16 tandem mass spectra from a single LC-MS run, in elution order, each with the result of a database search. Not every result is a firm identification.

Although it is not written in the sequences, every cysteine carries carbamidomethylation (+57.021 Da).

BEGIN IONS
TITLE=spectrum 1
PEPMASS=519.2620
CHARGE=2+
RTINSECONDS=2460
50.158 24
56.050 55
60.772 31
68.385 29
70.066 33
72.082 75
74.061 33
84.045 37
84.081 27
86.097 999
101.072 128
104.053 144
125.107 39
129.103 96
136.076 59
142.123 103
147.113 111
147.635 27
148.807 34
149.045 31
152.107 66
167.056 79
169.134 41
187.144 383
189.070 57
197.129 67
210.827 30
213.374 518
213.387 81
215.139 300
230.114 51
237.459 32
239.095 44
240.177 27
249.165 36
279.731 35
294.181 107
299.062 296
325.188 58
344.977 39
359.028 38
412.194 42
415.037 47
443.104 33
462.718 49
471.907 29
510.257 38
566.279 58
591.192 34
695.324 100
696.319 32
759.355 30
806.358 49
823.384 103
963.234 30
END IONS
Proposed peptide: LTQEE(me)EFK (0.45); alternatively LTQEEE(me)FK (0.45)
Peak identities (first sequence): immonium T at 74.061, immonium E-18 at 84.045, immonium K-17 at 84.081, immonium L/I at 86.097, immonium Q at 101.072, y1-18 at 129.103, y1 at 147.113, a2 at 187.144, b2-18 at 197.129, b2 at 215.139, internal TQ at 230.114, y2 at 294.181, b3-18 at 325.188, y6^2 at 412.194, y7^2 at 462.718, prec-18^2 at 510.257, y4 at 566.279, y5 at 695.324, y6-17 at 806.358, y6 at 823.384

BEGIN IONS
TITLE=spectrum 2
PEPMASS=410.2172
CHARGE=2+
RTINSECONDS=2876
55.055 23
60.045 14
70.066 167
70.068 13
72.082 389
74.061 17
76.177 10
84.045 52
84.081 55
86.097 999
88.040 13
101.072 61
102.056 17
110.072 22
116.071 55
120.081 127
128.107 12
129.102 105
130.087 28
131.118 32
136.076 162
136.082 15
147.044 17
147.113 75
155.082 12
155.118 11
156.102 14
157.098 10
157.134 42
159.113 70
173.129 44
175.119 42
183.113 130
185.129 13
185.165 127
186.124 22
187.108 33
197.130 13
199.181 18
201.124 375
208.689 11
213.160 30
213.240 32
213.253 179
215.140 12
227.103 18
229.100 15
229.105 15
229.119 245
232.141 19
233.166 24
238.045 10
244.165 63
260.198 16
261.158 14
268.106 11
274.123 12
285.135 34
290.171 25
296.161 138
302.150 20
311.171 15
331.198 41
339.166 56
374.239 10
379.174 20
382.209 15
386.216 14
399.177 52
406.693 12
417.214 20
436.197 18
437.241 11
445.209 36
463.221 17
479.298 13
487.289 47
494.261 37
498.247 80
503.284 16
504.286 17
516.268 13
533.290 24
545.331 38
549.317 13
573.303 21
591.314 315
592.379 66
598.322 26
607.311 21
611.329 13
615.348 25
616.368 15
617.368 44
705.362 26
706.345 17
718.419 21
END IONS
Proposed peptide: LDPGFE(me)K (0.90)
Mods: methylation on E6 | Mass error: +3.0 ppm
Peak identities: immonium P at 70.066, immonium K-17 at 84.081, immonium L/I at 86.097, immonium D at 88.040, immonium F at 120.081, y1-18 at 129.102, y1-17 at 130.087, y1 at 147.113, internal PG at 155.082, a2 at 201.124, b2 at 229.119, y2 at 290.171, y5^2 at 296.161, internal PGF at 302.150, y3 at 437.241, internal PGFE(me) at 445.209, y4 at 494.261, y5-18 at 573.303, y5 at 591.314, y6 at 706.345

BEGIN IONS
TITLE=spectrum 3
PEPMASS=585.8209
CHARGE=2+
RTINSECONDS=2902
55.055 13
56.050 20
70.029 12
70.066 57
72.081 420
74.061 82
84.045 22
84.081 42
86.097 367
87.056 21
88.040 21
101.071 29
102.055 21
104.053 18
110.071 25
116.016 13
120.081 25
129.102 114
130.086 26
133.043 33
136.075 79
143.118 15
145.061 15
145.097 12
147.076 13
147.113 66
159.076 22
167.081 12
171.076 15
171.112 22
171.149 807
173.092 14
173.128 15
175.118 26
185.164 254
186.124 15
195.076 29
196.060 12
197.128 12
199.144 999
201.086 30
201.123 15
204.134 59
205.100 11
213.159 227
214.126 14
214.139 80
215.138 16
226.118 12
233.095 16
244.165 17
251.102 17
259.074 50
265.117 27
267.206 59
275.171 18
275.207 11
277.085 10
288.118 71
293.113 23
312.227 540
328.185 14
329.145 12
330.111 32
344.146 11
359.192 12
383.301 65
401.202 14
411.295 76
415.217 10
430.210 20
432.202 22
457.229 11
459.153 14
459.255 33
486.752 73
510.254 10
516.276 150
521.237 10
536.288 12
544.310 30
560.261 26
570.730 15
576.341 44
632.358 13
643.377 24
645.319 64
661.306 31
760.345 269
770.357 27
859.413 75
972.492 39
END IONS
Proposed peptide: VVLVN(deam)EGPSAGK (0.99)
Mods: deamidation on N5 | Mass error: -1.7 ppm
Peak identities: immonium P at 70.066, immonium V at 72.081, immonium E-18 at 84.045, immonium K-17 at 84.081, immonium L/I at 86.097, immonium E at 102.055, y1-18 at 129.102, y1-17 at 130.086, y1 at 147.113, internal SA at 159.076, a2 at 171.149, internal VL-28 at 185.164, y2-18 at 186.124, b2 at 199.144, y2 at 204.134, internal VL at 213.159, y3 at 275.171, b3 at 312.227, internal LVN(deam) at 328.185, internal VN(deam)E at 344.146, a4 at 383.301, b4 at 411.295, y9^2 at 430.210, internal LVN(deam)E at 457.229, y5 at 459.255, y10^2 at 486.752, y6 at 516.276, y11^2 at 536.288, y7 at 645.319, y8 at 760.345, y9 at 859.413, y10 at 972.492

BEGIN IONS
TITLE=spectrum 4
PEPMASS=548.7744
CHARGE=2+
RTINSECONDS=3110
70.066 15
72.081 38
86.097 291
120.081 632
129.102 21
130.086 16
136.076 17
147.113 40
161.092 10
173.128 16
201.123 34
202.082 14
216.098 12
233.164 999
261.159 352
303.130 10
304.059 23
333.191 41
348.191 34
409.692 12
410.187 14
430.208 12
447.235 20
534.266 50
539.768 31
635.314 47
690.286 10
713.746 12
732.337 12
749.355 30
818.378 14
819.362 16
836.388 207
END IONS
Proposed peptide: FLSNTSNWK (0.99)
Mods: none | Mass error: -0.6 ppm
Peak identities: immonium L/I at 86.097, immonium F at 120.081, y1-18 at 129.102, y1-17 at 130.086, y1 at 147.113, internal LS-28 at 173.128, internal LS at 201.123, internal SN at 202.082, internal NT at 216.098, a2 at 233.164, b2 at 261.159, internal SNT at 303.130, y2 at 333.191, b3 at 348.191, y7-18^2 at 409.692, y7-17^2 at 410.187, y3-17 at 430.208, y3 at 447.235, y4 at 534.266, prec-18^2 at 539.768, y5 at 635.314, y6-17 at 732.337, y6 at 749.355, y7-18 at 818.378, y7-17 at 819.362, y7 at 836.388

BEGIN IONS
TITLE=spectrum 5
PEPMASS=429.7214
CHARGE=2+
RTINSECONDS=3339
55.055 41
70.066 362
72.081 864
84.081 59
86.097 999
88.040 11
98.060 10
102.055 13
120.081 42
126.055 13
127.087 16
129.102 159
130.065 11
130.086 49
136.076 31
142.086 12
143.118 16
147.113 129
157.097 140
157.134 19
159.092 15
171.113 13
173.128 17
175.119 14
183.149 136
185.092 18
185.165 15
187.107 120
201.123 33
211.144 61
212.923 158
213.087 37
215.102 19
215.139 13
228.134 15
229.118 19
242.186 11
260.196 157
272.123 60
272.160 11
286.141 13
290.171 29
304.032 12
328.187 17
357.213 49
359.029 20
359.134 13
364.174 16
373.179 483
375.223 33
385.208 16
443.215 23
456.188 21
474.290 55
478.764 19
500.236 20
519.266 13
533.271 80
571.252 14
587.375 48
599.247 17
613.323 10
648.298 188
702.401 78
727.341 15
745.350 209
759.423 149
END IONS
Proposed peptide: LPDGWE(me)K (0.90)
Mods: methylation on E6 | Mass error: -0.1 ppm
Peak identities: immonium P at 70.066, immonium K-17 at 84.081, immonium L/I at 86.097, immonium D at 88.040, y1-18 at 129.102, y1-17 at 130.086, y1 at 147.113, immonium W at 159.092, a2 at 183.149, internal PD-28 at 185.092, b2 at 211.144, internal PD at 213.087, y2-18 at 272.160, y2 at 290.171, internal DGW at 359.134, y6-18^2 at 364.174, y6^2 at 373.179, internal PDGW at 456.188, y4 at 533.271, internal PDGWE(me) at 599.247, y5 at 648.298, y6-18 at 727.341, y6 at 745.350

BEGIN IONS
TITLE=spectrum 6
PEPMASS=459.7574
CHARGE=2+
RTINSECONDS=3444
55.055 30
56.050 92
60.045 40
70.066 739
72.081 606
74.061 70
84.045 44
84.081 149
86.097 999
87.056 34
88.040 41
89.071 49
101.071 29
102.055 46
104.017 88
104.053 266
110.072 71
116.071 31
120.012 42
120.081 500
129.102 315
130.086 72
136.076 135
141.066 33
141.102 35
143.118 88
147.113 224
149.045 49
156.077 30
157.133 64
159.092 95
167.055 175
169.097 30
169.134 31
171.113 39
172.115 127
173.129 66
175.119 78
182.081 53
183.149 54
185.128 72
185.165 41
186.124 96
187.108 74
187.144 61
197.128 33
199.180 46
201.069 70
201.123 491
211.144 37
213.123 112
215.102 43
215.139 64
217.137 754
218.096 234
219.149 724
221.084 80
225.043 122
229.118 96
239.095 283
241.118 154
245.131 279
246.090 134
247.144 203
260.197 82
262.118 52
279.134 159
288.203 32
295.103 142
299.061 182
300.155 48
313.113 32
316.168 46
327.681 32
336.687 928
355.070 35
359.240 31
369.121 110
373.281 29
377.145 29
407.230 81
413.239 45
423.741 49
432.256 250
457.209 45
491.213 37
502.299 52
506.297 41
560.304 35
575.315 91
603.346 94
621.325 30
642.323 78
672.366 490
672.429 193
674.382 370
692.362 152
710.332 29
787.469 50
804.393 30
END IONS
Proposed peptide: MLATE(me)LAR (0.75)
Peak identities: immonium T at 74.061, immonium L/I at 86.097, immonium M at 104.053, y1 at 175.119, a2 at 217.137, b2 at 245.131, b3 at 316.168, y3 at 359.240, y4 at 502.299, y5 at 603.346, y6 at 674.382, y7 at 787.469

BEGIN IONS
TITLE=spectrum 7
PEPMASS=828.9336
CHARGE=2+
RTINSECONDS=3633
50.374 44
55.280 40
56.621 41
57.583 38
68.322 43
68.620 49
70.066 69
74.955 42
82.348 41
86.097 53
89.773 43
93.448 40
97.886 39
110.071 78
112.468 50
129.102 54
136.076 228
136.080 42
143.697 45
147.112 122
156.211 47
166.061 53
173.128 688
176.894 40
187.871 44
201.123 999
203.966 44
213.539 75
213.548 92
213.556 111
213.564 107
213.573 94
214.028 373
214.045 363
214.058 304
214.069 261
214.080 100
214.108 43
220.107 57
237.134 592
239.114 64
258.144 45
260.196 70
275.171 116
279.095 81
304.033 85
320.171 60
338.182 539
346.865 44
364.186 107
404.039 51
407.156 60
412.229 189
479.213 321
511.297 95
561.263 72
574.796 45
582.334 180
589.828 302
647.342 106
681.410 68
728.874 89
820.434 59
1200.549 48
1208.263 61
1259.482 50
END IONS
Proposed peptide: TVYDPEGTLVAVHQK (0.99)
Mods: none | Mass error: +0.5 ppm
Peak identities: immonium P at 70.066, immonium L/I at 86.097, immonium H at 110.071, y1-18 at 129.102, immonium Y at 136.076, y1 at 147.112, a2 at 173.128, b2 at 201.123, internal VH at 237.134, y2-17 at 258.144, y2 at 275.171, internal YD at 279.095, b3 at 364.186, y3 at 412.229, b4 at 479.213, y4 at 511.297, y5 at 582.334, y11^2 at 589.828, y12^2 at 647.342, y13^2 at 728.874

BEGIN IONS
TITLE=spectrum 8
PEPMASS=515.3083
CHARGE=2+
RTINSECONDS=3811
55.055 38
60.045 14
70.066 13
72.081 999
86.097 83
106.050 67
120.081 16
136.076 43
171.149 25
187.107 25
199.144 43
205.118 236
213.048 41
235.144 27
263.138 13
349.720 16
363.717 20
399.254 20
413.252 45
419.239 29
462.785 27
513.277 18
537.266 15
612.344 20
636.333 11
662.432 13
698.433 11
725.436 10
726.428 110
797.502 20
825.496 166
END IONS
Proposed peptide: YVRPPIVVS (0.98)
Mods: none | Mass error: +0.2 ppm
Peak identities: immonium S at 60.045, immonium P at 70.066, immonium V at 72.081, immonium L/I at 86.097, y1 at 106.050, immonium Y at 136.076, internal VV-28 at 171.149, y2-18 at 187.107, internal VV at 199.144, y2 at 205.118, a2 at 235.144, b2 at 263.138, b6^2 at 363.717, y4-18 at 399.254, b7^2 at 413.252, b3 at 419.239, b8^2 at 462.785, a6 at 698.433, b6 at 726.428, a7 at 797.502, b7 at 825.496

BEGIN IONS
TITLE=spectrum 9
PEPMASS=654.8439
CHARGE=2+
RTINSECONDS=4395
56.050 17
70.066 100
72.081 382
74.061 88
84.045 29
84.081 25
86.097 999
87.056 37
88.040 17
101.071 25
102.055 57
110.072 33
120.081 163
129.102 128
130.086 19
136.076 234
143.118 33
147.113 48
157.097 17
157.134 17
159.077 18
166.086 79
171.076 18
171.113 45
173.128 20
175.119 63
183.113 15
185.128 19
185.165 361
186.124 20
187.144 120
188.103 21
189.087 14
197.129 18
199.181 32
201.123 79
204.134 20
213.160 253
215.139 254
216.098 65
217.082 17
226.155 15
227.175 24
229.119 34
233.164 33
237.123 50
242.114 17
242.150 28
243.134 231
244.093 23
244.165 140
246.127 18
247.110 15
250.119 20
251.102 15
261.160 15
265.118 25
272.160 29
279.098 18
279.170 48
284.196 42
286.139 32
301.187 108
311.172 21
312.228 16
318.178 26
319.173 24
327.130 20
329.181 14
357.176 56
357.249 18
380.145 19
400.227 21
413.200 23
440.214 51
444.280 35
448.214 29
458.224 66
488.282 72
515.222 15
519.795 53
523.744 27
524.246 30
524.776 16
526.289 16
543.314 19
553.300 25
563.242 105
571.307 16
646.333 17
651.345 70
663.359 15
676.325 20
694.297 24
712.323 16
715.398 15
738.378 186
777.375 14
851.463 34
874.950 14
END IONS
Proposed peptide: LENTLSYGLE(me)R (0.90)
Mods: methylation on E10 | Mass error: +0.9 ppm
Peak identities: immonium T at 74.061, immonium E-18 at 84.045, immonium L/I at 86.097, immonium N at 87.056, immonium E at 102.055, immonium Y at 136.076, y1 at 175.119, a2 at 215.139, b2 at 243.134, y2 at 318.178, a3 at 329.181, b3 at 357.176, b4-18 at 440.214, b4 at 458.224, y4 at 488.282, y9-18^2 at 524.776, a5 at 543.314, b5-18 at 553.300, b5 at 571.307, prec-17^2 at 646.333, y5 at 651.345, y6 at 738.378, y7 at 851.463

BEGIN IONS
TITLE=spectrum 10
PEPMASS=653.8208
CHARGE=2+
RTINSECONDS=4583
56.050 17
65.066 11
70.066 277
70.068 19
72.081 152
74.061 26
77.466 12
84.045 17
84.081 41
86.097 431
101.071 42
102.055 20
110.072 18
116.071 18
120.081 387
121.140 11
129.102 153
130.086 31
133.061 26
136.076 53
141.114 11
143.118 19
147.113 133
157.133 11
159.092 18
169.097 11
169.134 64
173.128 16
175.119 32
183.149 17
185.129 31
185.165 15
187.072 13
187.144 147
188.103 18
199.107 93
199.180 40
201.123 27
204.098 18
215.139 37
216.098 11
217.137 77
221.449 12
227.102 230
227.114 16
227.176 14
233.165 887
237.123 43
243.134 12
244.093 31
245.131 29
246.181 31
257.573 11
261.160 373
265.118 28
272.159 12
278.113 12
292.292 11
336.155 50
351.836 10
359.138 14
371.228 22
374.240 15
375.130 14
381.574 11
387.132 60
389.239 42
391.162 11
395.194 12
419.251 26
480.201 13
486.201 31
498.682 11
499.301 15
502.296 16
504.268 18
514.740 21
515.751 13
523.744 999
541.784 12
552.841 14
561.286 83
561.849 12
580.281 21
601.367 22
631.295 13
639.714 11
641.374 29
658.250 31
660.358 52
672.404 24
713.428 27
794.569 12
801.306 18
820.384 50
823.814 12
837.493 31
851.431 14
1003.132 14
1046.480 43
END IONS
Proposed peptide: FLPECVGDE(me)VK (0.90)
Mods: methylation on E9 | Mass error: -0.3 ppm
Peak identities: immonium P at 70.066, immonium V at 72.081, immonium E-18 at 84.045, immonium K-17 at 84.081, immonium L/I at 86.097, immonium E at 102.055, immonium F at 120.081, y1-18 at 129.102, y1-17 at 130.086, y1 at 147.113, internal PE-28 at 199.107, internal E(me)V-28 at 215.139, internal PE at 227.102, a2 at 233.165, internal E(me)V at 243.134, y2 at 246.181, b2 at 261.160, y3-18 at 371.228, internal PEC at 387.132, y3 at 389.239, internal PECV at 486.201, y4 at 504.268, y9-18^2 at 514.740, y9^2 at 523.744, y5 at 561.286, y10^2 at 580.281, internal PECVGD at 658.250, y6 at 660.358, y7 at 820.384, y9 at 1046.480

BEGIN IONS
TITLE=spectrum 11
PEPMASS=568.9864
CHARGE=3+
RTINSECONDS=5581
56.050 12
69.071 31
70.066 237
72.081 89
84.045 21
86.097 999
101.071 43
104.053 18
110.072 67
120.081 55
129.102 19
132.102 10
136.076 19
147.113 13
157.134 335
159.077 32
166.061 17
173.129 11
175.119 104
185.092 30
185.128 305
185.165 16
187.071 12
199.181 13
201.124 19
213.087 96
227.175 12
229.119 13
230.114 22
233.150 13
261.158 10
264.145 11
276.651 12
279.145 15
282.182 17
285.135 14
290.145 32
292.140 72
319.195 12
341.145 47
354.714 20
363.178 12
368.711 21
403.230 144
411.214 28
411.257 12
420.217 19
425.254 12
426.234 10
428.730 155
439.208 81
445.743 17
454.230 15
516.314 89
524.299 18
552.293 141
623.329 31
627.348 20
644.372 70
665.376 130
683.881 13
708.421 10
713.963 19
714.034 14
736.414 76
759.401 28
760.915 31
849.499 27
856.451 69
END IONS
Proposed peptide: IAPGHFIIPDQIIDR (0.99)
Mods: none | Mass error: +0.9 ppm
Peak identities: immonium P at 70.066, immonium Q-17 at 84.045, immonium L/I at 86.097, immonium Q at 101.071, immonium H at 110.072, immonium F at 120.081, a2 at 157.134, y1 at 175.119, internal PD-28 at 185.092, b2 at 185.128, internal II-28 at 199.181, internal ID-28 at 201.124, internal PD at 213.087, internal II at 227.175, internal ID at 229.119, internal FI at 261.158, b3 at 282.182, internal HF at 285.135, y2 at 290.145, internal PGH at 292.140, internal PDQ at 341.145, internal APGH at 363.178, b7^2 at 368.711, y3 at 403.230, y7-17^2 at 420.217, b8^2 at 425.254, y7^2 at 428.730, internal PGHF at 439.208, internal IPDQ at 454.230, y4 at 516.314, internal PGHFI at 552.293, b6 at 623.329, y5-17 at 627.348, y5 at 644.372, internal PGHFII at 665.376, y11^2 at 683.881, a7 at 708.421, b7 at 736.414, y6 at 759.401, y13^2 at 760.915, b8 at 849.499, y7 at 856.451

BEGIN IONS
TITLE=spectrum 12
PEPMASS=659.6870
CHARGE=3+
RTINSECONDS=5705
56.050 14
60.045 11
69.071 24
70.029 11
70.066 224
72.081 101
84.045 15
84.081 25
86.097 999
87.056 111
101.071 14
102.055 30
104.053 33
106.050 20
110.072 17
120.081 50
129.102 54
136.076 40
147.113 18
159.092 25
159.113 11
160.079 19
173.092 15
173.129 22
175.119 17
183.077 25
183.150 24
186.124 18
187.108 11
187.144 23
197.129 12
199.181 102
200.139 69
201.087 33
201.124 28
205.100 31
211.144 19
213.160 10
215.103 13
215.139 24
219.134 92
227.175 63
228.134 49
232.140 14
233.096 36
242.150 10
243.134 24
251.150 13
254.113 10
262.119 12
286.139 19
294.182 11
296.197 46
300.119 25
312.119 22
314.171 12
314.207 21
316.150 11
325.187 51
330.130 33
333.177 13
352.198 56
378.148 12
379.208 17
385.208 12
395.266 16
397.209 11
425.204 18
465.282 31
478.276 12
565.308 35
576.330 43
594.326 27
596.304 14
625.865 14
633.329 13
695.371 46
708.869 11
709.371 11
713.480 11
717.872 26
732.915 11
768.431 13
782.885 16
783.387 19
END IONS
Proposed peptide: TIHIETPWGKPSSPINIS (0.90)
Mods: none | Mass error: +1.2 ppm
Peak identities: immonium S at 60.045, immonium P at 70.066, immonium E-18 at 84.045, immonium K-17 at 84.081, immonium L/I at 86.097, immonium N at 87.056, immonium E at 102.055, y1 at 106.050, immonium H at 110.072, immonium W at 159.092, internal PI-28 at 183.150, internal GK at 186.124, a2 at 187.144, b2-18 at 197.129, internal IN-28 at 200.139, y2-18 at 201.124, internal PI at 211.144, b2 at 215.139, y2 at 219.134, internal IN at 228.134, internal IE at 243.134, internal IH at 251.150, y3-17 at 316.150, internal PIN at 325.187, y3 at 333.177, b3 at 352.198, internal SSPI at 385.208, b4 at 465.282, b5 at 594.326, internal PSSPIN at 596.304, y12-17^2 at 633.329, b6 at 695.371, b13-18^2 at 708.869, b13-18^2 isotope at 709.371, b13^2 at 717.872

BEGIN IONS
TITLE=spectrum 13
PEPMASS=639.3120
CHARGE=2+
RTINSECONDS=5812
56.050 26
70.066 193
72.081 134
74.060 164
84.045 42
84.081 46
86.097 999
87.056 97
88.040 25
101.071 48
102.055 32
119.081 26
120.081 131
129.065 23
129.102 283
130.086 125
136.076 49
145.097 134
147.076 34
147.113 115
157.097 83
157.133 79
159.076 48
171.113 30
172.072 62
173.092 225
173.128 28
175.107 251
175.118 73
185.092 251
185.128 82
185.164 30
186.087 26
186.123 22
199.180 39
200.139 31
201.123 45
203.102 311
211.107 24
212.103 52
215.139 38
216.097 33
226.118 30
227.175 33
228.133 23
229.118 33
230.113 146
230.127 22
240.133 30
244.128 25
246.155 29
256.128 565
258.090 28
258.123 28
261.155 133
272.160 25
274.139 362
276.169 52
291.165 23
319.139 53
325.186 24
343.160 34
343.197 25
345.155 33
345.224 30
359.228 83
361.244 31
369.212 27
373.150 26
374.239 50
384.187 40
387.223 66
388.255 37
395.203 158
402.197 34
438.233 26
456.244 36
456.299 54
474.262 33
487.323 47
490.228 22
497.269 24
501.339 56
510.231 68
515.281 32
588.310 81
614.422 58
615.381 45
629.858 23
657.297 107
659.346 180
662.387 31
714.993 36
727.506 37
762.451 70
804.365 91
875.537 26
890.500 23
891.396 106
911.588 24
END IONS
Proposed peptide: TTALSFFDGYR (0.99)
Mods: none | Mass error: +0.5 ppm
Peak identities: a1 at 74.060, immonium L/I at 86.097, immonium D at 88.040, immonium F at 120.081, immonium Y at 136.076, internal TA-28 at 145.097, internal AL-28 at 157.133, internal TA at 173.092, internal LS-28 at 173.128, a2 at 175.107, y1 at 175.118, b2-18 at 185.092, internal AL at 185.128, internal LS at 201.123, b2 at 203.102, b3-18 at 256.128, internal ALS at 272.160, b3 at 274.139, a4 at 359.228, b4-18 at 369.212, b4 at 387.223, y3 at 395.203, b5-18 at 456.244, y4 at 510.231, y5 at 657.297, y6 at 804.365, y7 at 891.396

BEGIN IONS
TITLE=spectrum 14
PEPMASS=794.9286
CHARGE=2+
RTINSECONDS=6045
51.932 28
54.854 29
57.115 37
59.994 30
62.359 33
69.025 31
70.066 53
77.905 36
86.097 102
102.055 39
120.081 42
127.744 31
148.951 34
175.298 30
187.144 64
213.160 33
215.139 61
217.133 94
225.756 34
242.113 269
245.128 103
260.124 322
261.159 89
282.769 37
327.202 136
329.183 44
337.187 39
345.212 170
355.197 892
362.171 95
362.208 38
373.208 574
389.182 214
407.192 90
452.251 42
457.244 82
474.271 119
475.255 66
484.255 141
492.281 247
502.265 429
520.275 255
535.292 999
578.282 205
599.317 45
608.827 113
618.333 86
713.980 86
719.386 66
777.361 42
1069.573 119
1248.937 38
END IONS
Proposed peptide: SATIFPPGVTPFAQR (0.80)
Peak identities: immonium P at 70.066, immonium L/I at 86.097, immonium F at 120.081, internal TI-28 at 187.144, internal TI at 215.139, internal FP-28 at 217.133, b3-18 at 242.113, internal FP at 245.128, b3 at 260.124, internal IF at 261.159, a4 at 345.212, b4-18 at 355.197, internal TIF at 362.208, b4 at 373.208, internal PPGVT at 452.251, a5 at 492.281, b5-18 at 502.265, b5 at 520.275, y10^2 at 535.292, b6-18 at 599.317, y11^2 at 608.827, y5 at 618.333, y6 at 719.386, y10 at 1069.573

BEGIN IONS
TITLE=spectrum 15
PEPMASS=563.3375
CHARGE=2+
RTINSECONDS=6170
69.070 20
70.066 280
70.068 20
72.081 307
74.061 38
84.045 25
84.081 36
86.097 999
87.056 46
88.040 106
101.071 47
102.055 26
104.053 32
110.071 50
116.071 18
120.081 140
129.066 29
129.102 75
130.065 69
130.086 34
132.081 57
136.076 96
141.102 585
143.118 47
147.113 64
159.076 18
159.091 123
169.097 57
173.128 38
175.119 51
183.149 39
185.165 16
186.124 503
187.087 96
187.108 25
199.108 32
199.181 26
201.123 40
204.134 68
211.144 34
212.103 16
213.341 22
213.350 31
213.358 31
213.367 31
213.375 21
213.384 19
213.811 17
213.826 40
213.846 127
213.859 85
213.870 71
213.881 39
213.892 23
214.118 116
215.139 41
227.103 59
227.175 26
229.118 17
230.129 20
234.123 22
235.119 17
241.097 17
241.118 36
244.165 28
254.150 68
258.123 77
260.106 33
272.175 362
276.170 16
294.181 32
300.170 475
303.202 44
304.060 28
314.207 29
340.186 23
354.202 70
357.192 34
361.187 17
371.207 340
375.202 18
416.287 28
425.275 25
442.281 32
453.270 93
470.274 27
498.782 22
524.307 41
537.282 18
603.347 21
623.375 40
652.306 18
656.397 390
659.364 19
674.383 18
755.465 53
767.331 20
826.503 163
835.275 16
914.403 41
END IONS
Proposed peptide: IWAVPE(me)LVGK (0.90)
Mods: methylation on E6 | Mass error: +0.9 ppm
Peak identities: immonium P at 70.066, immonium V at 72.081, immonium K-17 at 84.081, immonium L/I at 86.097, y1-18 at 129.102, y1-17 at 130.086, y1 at 147.113, immonium W at 159.091, y2-18 at 186.124, y2-17 at 187.108, y2 at 204.134, internal WA-28 at 230.129, internal PE(me) at 241.118, internal WA at 258.123, a2 at 272.175, b2 at 300.170, y3 at 303.202, internal VPE(me) at 340.186, internal PE(me)L at 354.202, internal WAV at 357.192, b3 at 371.207, y4 at 416.287, a4 at 442.281, internal VPE(me)L at 453.270, b4 at 470.274, y6 at 656.397, y7 at 755.465, y8 at 826.503

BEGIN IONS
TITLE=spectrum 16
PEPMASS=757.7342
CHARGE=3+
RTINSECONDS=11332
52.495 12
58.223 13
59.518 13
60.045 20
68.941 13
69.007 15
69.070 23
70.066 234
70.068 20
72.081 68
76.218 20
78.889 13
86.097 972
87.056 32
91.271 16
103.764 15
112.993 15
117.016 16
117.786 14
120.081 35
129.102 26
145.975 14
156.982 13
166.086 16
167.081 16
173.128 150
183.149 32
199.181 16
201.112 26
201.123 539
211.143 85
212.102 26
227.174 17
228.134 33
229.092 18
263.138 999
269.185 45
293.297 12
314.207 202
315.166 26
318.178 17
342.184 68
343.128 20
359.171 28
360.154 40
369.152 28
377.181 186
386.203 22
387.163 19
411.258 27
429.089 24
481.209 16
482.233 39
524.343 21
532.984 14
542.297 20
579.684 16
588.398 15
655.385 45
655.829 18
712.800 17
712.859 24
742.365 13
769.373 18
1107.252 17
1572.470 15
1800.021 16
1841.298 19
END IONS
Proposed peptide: SLIPIMPWGSSIINNASINPF (0.90)
Mods: none | Mass error: +1.7 ppm
Peak identities: a1 at 60.045, immonium P at 70.066, immonium L/I at 86.097, immonium N at 87.056, immonium F at 120.081, y1 at 166.086, a2 at 173.128, internal IP-28 at 183.149, internal LI-28 at 199.181, b2 at 201.123, internal IP at 211.143, internal NP at 212.102, internal LI at 227.174, internal IN at 228.134, internal NN at 229.092, y2 at 263.138, b3 at 314.207, internal SIN at 315.166, internal PIM at 342.184, y3-18 at 359.171, y3-17 at 360.154, y3 at 377.181, internal NASI at 386.203, internal NNAS at 387.163, b4 at 411.258, b5 at 524.343, b6 at 655.385

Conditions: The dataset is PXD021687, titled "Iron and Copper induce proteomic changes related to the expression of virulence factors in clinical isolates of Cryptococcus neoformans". Biological source: Cryptococcus neoformans VNI. Recorded for this sample: strain: clinical isolate 2807 (VNI); material: cytoplasmic protein extract of yeast cells; medium: minimal medium. The digest was prepared with trypsin. The measurements were made on Q Exactive HF.